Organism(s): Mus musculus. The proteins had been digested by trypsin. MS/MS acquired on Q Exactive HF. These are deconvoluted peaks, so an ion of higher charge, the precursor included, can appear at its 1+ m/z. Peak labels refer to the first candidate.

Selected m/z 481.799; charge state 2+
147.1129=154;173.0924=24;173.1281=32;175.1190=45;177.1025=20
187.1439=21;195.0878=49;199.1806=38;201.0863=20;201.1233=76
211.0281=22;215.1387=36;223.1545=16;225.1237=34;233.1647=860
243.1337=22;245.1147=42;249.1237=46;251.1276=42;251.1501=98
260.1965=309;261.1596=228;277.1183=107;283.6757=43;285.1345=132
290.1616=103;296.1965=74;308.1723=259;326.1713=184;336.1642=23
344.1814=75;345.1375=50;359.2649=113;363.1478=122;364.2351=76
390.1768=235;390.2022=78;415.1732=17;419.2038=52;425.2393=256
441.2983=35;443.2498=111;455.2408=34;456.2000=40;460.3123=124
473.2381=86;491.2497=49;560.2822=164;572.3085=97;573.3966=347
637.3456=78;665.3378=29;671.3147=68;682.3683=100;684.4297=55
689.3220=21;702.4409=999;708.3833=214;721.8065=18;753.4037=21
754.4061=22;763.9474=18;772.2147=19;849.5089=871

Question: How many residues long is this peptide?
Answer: It contains 8 residues.

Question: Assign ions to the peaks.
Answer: 147.1129 [y1 +K]; 260.1965 [y2 +I]; 359.2649 [y3 +V]; 460.3123 [y4 +T]; 573.3966 [y5 +L]; 702.4409 [y6 +E]; 849.5089 [y7 +F]; 261.1596 [b2 +IF]; 390.2022 [b3 +E]; 684.4297 [y6-H2O]; 233.1647 [a2]; 173.1281 [TV-CO internal]; 187.1439 [LT-CO internal]; 201.1233 [TV internal]; 215.1387 [LT internal]; 225.1237 [EL-H2O internal]; 243.1337 [EL internal]; 249.1237 [FE-CO internal]; 277.1183 [FE internal]; 326.1713 [ELT-H2O internal]; 344.1814 [ELT internal]; 443.2498 [ELTV internal]; 491.2497 [FELT internal]

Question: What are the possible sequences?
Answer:
1. IFELTVIK (99%)

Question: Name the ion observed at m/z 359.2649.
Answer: m/z: 359.2649 | Ion: y3 | Description: the last 3 residues (VIK), charge 1+

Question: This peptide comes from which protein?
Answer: CUGBP Elav-like family member 3 (Celf3, Q8CIN6), residues 33 to 40.

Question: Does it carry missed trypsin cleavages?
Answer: None.